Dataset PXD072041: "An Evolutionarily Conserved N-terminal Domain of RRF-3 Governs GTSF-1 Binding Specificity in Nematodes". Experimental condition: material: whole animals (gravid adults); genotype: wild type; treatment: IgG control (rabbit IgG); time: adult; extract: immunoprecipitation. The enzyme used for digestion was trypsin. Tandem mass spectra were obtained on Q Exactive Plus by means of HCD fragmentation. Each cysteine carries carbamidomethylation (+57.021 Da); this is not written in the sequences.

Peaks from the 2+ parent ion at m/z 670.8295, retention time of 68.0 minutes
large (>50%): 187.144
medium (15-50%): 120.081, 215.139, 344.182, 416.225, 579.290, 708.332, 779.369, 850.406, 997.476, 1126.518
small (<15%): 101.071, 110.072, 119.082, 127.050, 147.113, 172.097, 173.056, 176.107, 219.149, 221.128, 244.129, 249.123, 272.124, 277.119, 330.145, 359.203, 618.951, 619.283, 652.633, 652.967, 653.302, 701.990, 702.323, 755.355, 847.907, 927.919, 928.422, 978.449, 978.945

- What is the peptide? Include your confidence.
  TIEFAAEYGPSR, probability 99%

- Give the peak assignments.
  120.081 = Imm-F, 187.144 = a2, 215.139 = b2, 249.123 = int(EF-CO), 272.124 = int(AAE), 277.119 = int(EF), 344.182 = b3, 359.203 = y3, 416.225 = y4, 579.290 = y5, 708.332 = y6, 779.369 = y7, 850.406 = y8, 997.476 = y9, 1126.518 = y10

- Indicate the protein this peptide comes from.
  glucuronosyltransferase (WBGene00104261, A0A2A6CW86, Pristionchus pacificus), residues 507 to 518.

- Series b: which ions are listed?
  b2 and b3.

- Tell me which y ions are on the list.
  y3, y4, y5, y6, y7, y8, y9 and y10.

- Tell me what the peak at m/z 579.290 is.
  The peak at m/z 579.290 is the ion y5, which here means the last 5 residues (YGPSR), charge 1+.